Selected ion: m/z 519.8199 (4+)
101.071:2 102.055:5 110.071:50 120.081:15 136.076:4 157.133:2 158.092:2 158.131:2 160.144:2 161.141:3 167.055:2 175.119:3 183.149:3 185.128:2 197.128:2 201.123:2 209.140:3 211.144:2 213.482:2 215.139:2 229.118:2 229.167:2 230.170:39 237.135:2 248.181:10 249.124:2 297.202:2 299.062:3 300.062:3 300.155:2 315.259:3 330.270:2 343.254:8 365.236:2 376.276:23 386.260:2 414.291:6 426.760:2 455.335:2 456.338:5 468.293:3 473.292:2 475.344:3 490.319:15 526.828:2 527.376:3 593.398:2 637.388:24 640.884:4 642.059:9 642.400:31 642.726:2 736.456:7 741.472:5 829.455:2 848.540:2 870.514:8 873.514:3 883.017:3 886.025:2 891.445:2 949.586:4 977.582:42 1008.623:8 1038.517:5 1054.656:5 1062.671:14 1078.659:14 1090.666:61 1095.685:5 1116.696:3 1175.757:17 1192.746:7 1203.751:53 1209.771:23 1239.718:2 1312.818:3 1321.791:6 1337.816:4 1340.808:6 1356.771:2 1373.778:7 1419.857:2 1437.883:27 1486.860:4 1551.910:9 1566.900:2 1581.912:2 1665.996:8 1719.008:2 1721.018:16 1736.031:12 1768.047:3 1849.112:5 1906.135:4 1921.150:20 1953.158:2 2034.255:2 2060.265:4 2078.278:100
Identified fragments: 376.276 = y1; 490.319 = y2; 637.388 = y3; 736.456 = y4; 873.514 = y5; 848.540 = b4; 977.582 = b5; 1090.666 = b6; 1203.751 = b7; 1340.808 = b8; 473.292 = y2-NH3; 949.586 = a5; 1062.671 = a6; 1175.757 = a7; 1312.818 = a8; 300.155 = int GEL; 102.055 = imm E; 110.071 = imm H; 120.081 = imm F; 230.170 = whole tag
Putative peptide: (+229.16)-GFK(+229.16)GELIHVFNK(+229.16)
Chance of being right: 99%
Intensity explained: 44%
Organism: Homo sapiens
Precursor neutral mass: 2075.250 Da

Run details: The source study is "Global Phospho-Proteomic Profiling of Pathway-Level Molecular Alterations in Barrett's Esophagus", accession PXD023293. Sample organism: Homo sapiens. Conditions of this sample: material: esophageal biopsy; multiplexed: Barrett's esophagus, paired adjacent normal and non-Barrett's control biopsies. The proteins had been digested by trypsin. Note that the instrument was Q Exactive HF-X. Fragment peaks have been charge-reduced to 1+ wherever their charge could be determined.